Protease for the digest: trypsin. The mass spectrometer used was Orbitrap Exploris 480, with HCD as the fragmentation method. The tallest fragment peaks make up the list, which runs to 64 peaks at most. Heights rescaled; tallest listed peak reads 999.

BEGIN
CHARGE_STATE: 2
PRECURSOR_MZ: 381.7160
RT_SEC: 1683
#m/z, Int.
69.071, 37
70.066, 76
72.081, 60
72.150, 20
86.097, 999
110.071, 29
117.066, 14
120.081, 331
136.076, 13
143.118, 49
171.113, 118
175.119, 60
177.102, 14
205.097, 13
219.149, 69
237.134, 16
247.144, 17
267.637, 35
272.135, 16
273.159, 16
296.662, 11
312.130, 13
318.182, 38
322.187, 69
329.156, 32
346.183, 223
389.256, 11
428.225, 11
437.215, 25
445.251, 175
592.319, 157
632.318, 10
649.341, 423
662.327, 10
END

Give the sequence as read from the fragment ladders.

Charge 2+ and m/z 381.7160 put the neutral mass of the precursor at 761.417 Da.

Reading from the C-terminal end, the y series starts at water plus a proton (19.018):
y1 175.119: +156.101 = R
y3 346.183: +171.064 = a gap, perhaps G + N
y4 445.251: +99.068 = V
y5 592.319: +147.068 = F
y6 649.341: +57.022 = G
Last y -> MH+ (whole peptide): 113.08 = L/I

b ladder, read from the N-terminal end, beginning with a proton (1.007):
b2 171.113: +170.106 = a gap, perhaps A + V, or G + L/I
b3 318.182: +147.069 = F

Combined: LGFV(171.064 Da)R. These steps give only the mass of each gap. Any L could be I.

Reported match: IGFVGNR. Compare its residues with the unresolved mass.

Gap 171.064 -> GN (171.064)
The peptide's calculated mass is 761.418 Da.

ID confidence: very strong, 99%
Labelled peaks:
72.081 → immonium V
86.097 → immonium L/I
120.081 → immonium F
143.118 → a2
171.113 → b2
175.119 → y1
177.102 → internal GF-CO
205.097 → internal GF
219.149 → internal FV-CO
247.144 → internal FV
272.135 → y2-NH3
296.662 → y5 2+
318.182 → b3
329.156 → y3-NH3
346.183 → y3
428.225 → y4-NH3
445.251 → y4
592.319 → y5
632.318 → y6-NH3
649.341 → y6